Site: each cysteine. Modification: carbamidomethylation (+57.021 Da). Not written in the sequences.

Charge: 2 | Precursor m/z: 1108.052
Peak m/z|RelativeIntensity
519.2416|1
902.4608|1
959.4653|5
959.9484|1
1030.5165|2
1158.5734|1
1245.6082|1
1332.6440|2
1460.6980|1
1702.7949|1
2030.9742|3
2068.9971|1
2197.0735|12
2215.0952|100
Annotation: y4 519.2416; y8 902.4608; y10 1030.5165; y12 1158.5734; y13 1245.6082; y14 1332.6440; y15 1460.6980; y17 1702.7949; y20 2030.9742; b21 2068.9971; precursor 2215.0952
Putative peptide: LALSQNQQSSGAAGPTGKNEEK
Estimated confidence: 0.90
Formula: C90H151N29O36 | Monoisotopic mass: 2214.0877 Da | Share of listed intensity explained: 87% | Cleavages seen: 10 of 21 | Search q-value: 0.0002 | From protein: Luc7-like protein 3 (LUC7L3, O95232) | Protein positions: 107-128

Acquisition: The sample derives from Homo sapiens. The sample: strain: HCT116; material: cells; treatment: DSP crosslinking; extract: immunoprecipitation, on-bead tryptic digest. Protein cleavage by trypsin. Tandem mass spectra were obtained on Q Exactive Plus. The software merged each recognised isotope cluster into one peak at charge 1.